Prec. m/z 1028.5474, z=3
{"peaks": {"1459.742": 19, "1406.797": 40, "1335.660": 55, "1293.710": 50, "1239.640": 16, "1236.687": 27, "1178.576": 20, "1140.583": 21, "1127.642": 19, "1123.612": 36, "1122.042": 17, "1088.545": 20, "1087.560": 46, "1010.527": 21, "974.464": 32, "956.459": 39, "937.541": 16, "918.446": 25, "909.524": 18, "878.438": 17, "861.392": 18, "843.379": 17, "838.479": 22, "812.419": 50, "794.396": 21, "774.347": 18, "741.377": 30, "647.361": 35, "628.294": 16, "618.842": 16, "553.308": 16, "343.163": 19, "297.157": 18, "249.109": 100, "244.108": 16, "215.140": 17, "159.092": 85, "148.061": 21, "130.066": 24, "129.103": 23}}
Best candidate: EGGVLGDIAPTILGLWGVPASAGMTGTSLITE (confidence 0.90)
Modifications: none | Molecular formula: C137H223N33O45S | Calculated mass: 3082.5897 Da | Precursor mass error: +10.0 ppm | Intensity explained: 51% | Bonds covered: 12 of 31 | Protein match: 2,3-bisphosphoglycerate-independent phosphoglycerate mutase (gpmI, Q72BL6) | Neutral mass: 3082.620 Da | Residues the ladder does not order: E1-V4, L5-D7, P10-T11, W16-V18, P19-I30
Fragment matches: 249.109 (y2) | 159.092 (immonium W) | 1335.660 (y14) | 812.419 (b9) | 1293.710 (b14) | 1406.797 (b15) | 1123.612 (b12) | 741.377 (b8) | 1236.687 (b13) | 1010.527 (b11) | 148.061 (y1) | 343.163 (b4) | 215.140 (int(TI)) | 244.108 (int(WG)) | 628.294 (b7)
Another precursor seems to contribute: MAMTYGYVYVASISMGANK, charge 2, m/z 1029.00; its peaks: 878.438 (y9) | 1140.583 (y11) | 1239.640 (y12) | 1459.742 (y14)

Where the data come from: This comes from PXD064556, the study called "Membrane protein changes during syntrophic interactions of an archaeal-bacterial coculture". Species listed for the study: Nitratidesulfovibrio vulgaris str. Hildenborough and Methanococcus maripaludis S2. Conditions of this sample: material: whole cells; medium: CCMA medium, anaerobic, 37 °C; time: stationary phase. The proteins had been digested by trypsin. Acquisition details: instrument Orbitrap Exploris 480, fragmentation HCD.